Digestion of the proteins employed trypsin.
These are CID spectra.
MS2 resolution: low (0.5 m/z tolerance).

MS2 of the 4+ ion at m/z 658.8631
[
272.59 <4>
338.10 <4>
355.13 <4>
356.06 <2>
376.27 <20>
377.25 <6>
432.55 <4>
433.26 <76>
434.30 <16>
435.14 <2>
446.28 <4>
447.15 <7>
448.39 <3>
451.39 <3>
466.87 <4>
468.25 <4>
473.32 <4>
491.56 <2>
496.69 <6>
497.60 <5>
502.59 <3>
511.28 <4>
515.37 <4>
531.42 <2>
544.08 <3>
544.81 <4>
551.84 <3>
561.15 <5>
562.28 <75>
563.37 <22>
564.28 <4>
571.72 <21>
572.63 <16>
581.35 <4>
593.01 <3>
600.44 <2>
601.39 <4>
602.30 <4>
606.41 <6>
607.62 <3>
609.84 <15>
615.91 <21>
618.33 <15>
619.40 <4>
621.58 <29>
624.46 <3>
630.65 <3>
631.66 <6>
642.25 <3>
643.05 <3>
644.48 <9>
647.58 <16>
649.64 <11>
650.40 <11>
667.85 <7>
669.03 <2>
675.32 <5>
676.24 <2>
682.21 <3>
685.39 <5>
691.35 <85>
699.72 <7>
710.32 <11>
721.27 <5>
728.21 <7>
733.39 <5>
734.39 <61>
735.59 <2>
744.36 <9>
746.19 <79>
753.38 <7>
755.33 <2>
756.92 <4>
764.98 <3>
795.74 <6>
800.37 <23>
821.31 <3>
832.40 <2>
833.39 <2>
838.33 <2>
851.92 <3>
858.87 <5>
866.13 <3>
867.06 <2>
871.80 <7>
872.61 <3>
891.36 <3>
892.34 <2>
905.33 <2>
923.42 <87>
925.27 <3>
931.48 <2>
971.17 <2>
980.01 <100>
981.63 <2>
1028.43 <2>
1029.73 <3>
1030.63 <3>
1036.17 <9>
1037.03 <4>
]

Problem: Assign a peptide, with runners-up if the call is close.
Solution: (tmt)-SGEQIFTQDVRPEQLLEGK(tmt) 99%

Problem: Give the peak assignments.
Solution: 376.27 is y(1), 377.25 is y(1) M+1, 433.26 is y(2), 434.30 is y(2) M+1, 562.28 is y(3), 563.37 is y(3) M+1, 571.72 is y(8)^2+, 618.33 is b(9)^2+, 649.64 is y(9)^2+, 675.32 is y(4), 676.24 is y(4) M+1, 744.36 is b(5), 746.19 is b(11)^2+, 891.36 is b(6), 923.42 is b(14)^2+, 980.01 is b(15)^2+, 1036.17 is b(16)^2+

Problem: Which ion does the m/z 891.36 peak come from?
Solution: For m/z 891.36, the assignment is b(6): the first 6 residues (SGEQIF), charge 1+.